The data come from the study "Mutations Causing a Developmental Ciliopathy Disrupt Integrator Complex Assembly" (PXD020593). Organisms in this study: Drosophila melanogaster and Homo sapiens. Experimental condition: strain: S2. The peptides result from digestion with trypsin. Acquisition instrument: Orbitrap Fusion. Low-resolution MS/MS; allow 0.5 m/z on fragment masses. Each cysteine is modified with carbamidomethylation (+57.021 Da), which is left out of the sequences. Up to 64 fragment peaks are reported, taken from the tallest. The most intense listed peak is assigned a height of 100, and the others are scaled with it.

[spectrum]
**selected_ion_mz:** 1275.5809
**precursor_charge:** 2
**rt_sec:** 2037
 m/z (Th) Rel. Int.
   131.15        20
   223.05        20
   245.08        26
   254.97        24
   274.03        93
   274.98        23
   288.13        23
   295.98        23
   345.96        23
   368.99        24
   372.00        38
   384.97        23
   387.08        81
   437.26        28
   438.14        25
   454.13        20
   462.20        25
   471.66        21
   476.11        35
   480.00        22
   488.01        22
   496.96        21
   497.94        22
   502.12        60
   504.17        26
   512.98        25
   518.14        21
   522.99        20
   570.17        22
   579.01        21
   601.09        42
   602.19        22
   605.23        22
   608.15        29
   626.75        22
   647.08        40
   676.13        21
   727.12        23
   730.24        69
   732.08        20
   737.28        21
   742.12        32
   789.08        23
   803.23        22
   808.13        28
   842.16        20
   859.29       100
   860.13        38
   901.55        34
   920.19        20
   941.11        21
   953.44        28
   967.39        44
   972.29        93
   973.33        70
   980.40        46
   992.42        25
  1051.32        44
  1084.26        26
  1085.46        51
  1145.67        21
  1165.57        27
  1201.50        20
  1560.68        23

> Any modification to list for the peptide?
None.

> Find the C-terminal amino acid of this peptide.
Arginine, written R.

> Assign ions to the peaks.
274.03	b(2)
288.13	y(2)
368.99	b(3)-H2O
387.08	y(3) or b(3)
488.01	a(4)
502.12	y(4)
601.09	y(5)
608.15	y(10)^2
730.24	y(6)
732.08	a(6)
742.12	b(6)-H2O
859.29	y(7)
860.13	y(7) iso1
920.19	b(7)
972.29	y(8)
973.33	y(8) iso1
1085.46	y(9)

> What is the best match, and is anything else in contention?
{"LCLEDECASEEEIIEEVDVIR": "firm, 99%"}

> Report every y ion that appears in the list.
y2, y4, y5, y6, y7, y8, y9 and y10.

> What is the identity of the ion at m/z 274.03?
You are looking at b(2) at m/z 274.03, which corresponds to the first 2 residues (LC), charge 1+.

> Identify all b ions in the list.
b2 and b7.